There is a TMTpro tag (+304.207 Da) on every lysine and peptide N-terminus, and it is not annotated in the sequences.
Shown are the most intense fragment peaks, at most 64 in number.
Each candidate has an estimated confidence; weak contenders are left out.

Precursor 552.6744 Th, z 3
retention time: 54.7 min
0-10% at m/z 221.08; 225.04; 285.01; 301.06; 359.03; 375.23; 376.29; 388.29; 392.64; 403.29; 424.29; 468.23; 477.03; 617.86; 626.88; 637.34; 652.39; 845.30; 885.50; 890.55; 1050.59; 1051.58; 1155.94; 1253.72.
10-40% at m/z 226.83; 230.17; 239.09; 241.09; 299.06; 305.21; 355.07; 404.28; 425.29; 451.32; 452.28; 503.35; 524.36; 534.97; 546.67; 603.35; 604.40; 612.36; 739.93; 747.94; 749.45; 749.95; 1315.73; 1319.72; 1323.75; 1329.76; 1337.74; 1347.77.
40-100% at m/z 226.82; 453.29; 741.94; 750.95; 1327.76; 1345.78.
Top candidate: VVTFRP(+15.99)GQK
Chance of being right: 60%
Peaks accounted for: 451.32 -> y1 | 749.45 -> y4 | 375.23 -> y4²⁺ | 626.88 -> y8²⁺ | 404.28 -> b1 | 503.35 -> b2 | 604.40 -> b3 | 603.35 -> b8²⁺ | 617.86 -> y8-H2O²⁺ | 890.55 -> b5-NH3 | 376.29 -> a1 | 546.67 -> precursor-H2O³⁺ | 305.21 -> cleaved tag

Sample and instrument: For digestion, trypsin was used. For these measurements the instrument was Orbitrap Fusion Lumos.